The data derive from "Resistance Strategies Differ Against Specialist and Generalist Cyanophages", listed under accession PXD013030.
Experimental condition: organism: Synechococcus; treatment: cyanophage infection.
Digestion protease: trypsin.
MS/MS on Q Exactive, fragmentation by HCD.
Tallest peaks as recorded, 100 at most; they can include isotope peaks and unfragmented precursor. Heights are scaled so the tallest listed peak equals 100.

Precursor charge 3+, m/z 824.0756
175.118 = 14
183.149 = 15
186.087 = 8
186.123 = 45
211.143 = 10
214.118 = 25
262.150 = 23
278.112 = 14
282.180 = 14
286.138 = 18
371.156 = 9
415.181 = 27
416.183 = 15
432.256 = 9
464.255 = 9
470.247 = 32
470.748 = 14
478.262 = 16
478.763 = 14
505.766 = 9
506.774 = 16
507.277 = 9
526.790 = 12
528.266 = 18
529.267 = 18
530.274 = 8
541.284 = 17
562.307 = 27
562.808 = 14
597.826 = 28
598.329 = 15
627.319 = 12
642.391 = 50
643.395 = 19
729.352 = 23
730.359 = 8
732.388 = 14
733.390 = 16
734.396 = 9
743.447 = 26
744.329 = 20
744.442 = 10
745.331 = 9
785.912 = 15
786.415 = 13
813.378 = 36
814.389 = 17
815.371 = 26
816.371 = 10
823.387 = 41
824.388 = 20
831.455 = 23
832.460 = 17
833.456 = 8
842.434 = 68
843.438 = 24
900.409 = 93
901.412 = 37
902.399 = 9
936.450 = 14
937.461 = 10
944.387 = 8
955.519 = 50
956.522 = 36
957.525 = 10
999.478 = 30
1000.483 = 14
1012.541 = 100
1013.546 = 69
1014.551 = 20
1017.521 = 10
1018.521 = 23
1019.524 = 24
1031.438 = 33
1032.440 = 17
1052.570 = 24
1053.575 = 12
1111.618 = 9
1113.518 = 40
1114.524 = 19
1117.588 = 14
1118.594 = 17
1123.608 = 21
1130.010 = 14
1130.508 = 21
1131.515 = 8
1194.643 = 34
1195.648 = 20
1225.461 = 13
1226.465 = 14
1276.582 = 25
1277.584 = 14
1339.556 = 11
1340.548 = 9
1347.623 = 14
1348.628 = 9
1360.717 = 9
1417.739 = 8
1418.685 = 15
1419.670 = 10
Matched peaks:
m/z 464.255: y4
m/z 627.319: y5 +Y
m/z 813.378: y7 +GE
m/z 900.409: y8 +S
m/z 999.478: y9 +V
m/z 1113.518: y10 +N
m/z 1276.582: y11 +Y
m/z 1347.623: y12 +A
m/z 729.352: b6
m/z 842.434: b7 +L
m/z 470.247: b8²⁺ +P
m/z 1052.570: b9 +I
m/z 526.790: b9²⁺
m/z 1123.608: b10 +A
m/z 562.307: b10²⁺
m/z 1194.643: b11 +A
m/z 597.826: b11²⁺
m/z 785.912: b14²⁺ +YNV
m/z 282.180: internal PIA
m/z 470.748: b8²⁺ isotope
m/z 562.808: b10²⁺ isotope
m/z 598.329: b11²⁺ isotope
m/z 730.359: b6 isotope
m/z 786.415: b14²⁺ isotope
m/z 843.438: b7 isotope
m/z 901.412: y8 isotope
m/z 1000.483: y9 isotope
m/z 1053.575: b9 isotope
m/z 1114.524: y10 isotope
m/z 1195.648: b11 isotope
m/z 1277.584: y11 isotope
m/z 1348.628: y12 isotope
First choice: LRNESELPIAAYNVSGEYSMVK
Estimated confidence: confident
Competing matches: n/a
Chemical formula: C108H172N28O36S | Explained intensity: 37% | Bonds covered: 12 of 21 | Order not fixed by the main ion series: L1-E6, G16-E17, S19-K22